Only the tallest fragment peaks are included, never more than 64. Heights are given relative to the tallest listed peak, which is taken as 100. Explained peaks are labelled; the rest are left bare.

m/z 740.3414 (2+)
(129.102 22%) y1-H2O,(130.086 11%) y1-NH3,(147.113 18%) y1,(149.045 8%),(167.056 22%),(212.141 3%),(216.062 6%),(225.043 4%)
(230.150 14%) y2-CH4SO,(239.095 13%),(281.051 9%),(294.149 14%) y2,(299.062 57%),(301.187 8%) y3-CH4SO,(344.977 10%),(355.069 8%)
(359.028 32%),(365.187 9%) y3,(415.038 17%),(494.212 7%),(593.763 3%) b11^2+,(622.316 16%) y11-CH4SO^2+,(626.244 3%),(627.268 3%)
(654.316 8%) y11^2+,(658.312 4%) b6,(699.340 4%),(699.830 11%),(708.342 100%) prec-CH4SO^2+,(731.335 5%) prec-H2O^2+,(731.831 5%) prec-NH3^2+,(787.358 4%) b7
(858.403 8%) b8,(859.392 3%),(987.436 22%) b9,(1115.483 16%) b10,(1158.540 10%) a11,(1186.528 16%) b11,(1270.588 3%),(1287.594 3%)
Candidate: GDITRDEAEQAM[Oxidation]K
Reliability: 99%
Mods: oxidation on M12 | Precursor error: +0.8 ppm | Intensity explained: 58% | Cleavages seen: 8 of 12 | From protein: 2-oxoglutarate dehydrogenase, E1 component (SucA) (sucA, Q0RD67) | Position in protein: 840-852 | Species: Frankia alni | Neutral mass: 1478.668 Da | Order not fixed by the main ion series: G1-D2, I3-D6

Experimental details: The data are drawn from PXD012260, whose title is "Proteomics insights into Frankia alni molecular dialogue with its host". Material from Frankia alni ACN14a was analysed. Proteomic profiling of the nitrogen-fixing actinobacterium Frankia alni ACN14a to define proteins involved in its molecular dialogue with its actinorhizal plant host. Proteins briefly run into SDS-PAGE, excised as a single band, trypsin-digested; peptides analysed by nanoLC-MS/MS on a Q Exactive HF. Experimental condition: strain: ACN14a. Protease for the digest: trypsin.